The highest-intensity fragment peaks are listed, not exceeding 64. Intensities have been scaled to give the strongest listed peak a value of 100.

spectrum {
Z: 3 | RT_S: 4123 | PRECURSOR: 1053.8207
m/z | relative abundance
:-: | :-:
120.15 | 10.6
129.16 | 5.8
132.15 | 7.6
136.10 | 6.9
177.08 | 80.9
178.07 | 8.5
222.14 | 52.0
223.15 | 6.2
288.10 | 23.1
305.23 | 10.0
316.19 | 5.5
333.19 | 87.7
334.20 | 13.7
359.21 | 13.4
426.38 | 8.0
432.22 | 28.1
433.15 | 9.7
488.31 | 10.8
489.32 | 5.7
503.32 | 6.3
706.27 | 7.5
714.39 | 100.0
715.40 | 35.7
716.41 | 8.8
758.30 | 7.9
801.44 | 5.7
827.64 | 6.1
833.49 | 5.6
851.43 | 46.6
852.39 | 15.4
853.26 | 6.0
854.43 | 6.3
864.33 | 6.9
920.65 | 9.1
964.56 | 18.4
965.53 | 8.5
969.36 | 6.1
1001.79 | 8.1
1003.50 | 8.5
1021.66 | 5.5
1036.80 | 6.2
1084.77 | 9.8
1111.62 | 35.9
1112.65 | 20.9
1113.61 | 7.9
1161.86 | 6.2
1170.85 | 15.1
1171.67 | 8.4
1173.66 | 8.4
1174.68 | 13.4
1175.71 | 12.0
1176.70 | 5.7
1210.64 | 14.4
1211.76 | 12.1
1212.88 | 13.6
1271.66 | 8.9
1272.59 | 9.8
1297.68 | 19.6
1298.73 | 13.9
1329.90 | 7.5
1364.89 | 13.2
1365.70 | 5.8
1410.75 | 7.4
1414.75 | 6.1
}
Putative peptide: [Carbamidomethyl]-FQVADSDGDNTLNADELSVFLHPEESPR
Match probability: 65%
Close rivals: none close
Observed mass: 3158.440 Da
Explained peaks:
- imm F, 120.15
- a1, 177.08
- a2, 305.23
- b2-NH3, 316.19
- b2, 333.19
- y3, 359.21
- y7²⁺, 426.38
- b3, 432.22
- b3+i, 433.15
- y4, 488.31
- b4, 503.32
- y6, 714.39
- y6+i, 715.40
- y7-H2O, 833.49
- y7, 851.43
- y7+i, 852.39
- y15-H2O²⁺, 854.43
- y16²⁺, 920.65
- y8, 964.56
- y8+i, 965.53
- y19²⁺, 1084.77
- y9, 1111.62
- y9+i, 1112.65
- y21²⁺, 1170.85
- y10, 1210.64
- y10+i, 1211.76
- y23²⁺, 1271.66
- y11, 1297.68
- y11+i, 1298.73
- y25²⁺, 1364.89
- y12, 1410.75

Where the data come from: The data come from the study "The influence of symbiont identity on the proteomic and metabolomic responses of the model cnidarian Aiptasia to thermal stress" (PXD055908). The sample was obtained from Exaiptasia diaphana. Conditions of this sample: material: host tissue fraction (symbionts removed). Digestion protease: trypsin. Fragmentation by HCD; spectra measured on Orbitrap Fusion Lumos. Fragments were measured at unit resolution, so match them within 0.5 m/z.